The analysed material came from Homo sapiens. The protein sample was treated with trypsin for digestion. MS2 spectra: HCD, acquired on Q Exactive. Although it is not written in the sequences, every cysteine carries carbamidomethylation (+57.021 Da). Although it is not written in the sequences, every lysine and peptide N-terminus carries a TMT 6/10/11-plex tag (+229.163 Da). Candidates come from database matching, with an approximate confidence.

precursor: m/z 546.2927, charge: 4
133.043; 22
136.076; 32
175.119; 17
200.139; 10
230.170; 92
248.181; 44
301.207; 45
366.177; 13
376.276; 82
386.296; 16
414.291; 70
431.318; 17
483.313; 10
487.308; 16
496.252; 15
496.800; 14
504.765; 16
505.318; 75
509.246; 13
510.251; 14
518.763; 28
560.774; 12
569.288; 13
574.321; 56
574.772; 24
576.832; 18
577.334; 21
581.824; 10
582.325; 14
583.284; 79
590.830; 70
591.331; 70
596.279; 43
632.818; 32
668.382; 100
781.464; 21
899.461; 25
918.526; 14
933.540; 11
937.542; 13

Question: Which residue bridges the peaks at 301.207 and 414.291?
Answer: The observed gap, 113.084, agrees with the residue mass of leucine or isoleucine (L/I), 113.084.

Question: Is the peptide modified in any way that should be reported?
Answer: No modification to report.

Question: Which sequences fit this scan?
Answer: AICPNNHEVHIYEK
Certainty: 99%

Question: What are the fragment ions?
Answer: {"imm(C(cam))": 133.043, "imm(Y)": 136.076, "intact tag": 230.170, "b1": 301.207, "internal HEV": 366.177, "y1": 376.276, "a2": 386.296, "b2": 414.291, "y2-18": 487.308, "y2": 505.318, "b7-17(2+)": 510.251, "b7(2+)": 518.763, "b3": 574.321, "b8-17(2+)": 574.772, "b8(2+)": 583.284, "b9(2+)": 632.818, "y3": 668.382, "y4": 781.464, "b6": 899.461, "y5": 918.526}

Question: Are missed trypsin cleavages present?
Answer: The peptide contains none.